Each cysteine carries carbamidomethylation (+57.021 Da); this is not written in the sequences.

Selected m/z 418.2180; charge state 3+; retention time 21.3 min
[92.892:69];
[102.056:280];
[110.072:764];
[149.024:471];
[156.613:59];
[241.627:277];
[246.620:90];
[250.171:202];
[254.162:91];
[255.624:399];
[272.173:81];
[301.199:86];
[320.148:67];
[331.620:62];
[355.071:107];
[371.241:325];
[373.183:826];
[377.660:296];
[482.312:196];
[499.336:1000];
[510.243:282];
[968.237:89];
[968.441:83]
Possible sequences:
1. RTDHEDPRVK | probable, 90%
Modifications: none
Chemical formula: C51H85N19O18
Precursor mass error: +0.1 ppm
Explained intensity: 72%
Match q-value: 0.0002
Neutral mass: 1251.632 Da
Fragment matches:
499.34 → y4
373.18 → b3
110.07 → H immonium
255.62 → b4(2+)
377.66 → b6(2+)
510.24 → b4
102.06 → E immonium
250.17 → y4(2+)
482.31 → y4-NH3
254.16 → int(PR)
246.62 → b4-H2O(2+)
320.15 → b5(2+)

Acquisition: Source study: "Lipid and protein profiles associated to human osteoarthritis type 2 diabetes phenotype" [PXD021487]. Material from Homo sapiens was analysed. Human articular cartilage from osteoarthritis patients with or without type 2 diabetes was profiled to find protein (and lipid) differences linked to the metabolic osteoarthritis/diabetes phenotype. The proteomic part uses label-free shotgun LC-MS/MS of cartilage digests. Conditions of this sample: material: cartilage; clinical group: osteoarthritis. Protease: trypsin. Acquired on Q Exactive with HCD.